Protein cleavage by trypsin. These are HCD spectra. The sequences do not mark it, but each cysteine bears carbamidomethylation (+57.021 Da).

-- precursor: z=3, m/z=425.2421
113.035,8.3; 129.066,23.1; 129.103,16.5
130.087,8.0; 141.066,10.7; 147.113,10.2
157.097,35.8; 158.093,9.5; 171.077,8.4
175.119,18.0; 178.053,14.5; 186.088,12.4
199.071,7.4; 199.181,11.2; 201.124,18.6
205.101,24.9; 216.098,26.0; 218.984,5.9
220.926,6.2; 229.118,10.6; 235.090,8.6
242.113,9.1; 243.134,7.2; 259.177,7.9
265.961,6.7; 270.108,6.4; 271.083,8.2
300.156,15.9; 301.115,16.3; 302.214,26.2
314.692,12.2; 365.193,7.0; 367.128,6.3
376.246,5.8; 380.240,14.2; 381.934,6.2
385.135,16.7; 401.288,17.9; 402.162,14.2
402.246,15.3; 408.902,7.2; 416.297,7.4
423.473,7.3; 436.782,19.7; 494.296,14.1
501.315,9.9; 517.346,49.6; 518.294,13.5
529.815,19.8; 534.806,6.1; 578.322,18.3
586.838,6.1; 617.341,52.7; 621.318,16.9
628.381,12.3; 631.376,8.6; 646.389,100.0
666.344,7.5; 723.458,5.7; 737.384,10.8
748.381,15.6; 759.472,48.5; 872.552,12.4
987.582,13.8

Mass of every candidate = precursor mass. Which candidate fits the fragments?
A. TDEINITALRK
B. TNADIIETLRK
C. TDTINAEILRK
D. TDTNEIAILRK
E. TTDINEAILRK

(B)
Matching the b and y ions to the spectrum gives 3 for A, 15 for B, 3 for C, 3 for D and 3 for E.

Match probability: 99%
Assigned peaks:
* 129.103 = y1-H2O
* 130.087 = y1-NH3
* 147.113 = y1
* 158.093 = internal NA-CO
* 186.088 = internal NA
* 199.071 = b2-NH3
* 201.124 = internal DI-CO
* 216.098 = b2
* 229.118 = internal DI
* 243.134 = internal IE
* 259.177 = y4++
* 270.108 = b3-NH3
* 300.156 = internal ADI
* 301.115 = internal NAD
* 314.692 = y5-H2O++
* 380.240 = y6++
* 385.135 = b4-NH3
* 402.162 = b4
* 416.297 = y3
* 436.782 = y7++
* 494.296 = y8++
* 517.346 = y4
* 529.815 = y9++
* 578.322 = y10-NH3++
* 586.838 = y10++
* 628.381 = y5-H2O
* 646.389 = y5
* 759.472 = y6
* 872.552 = y7
* 987.582 = y8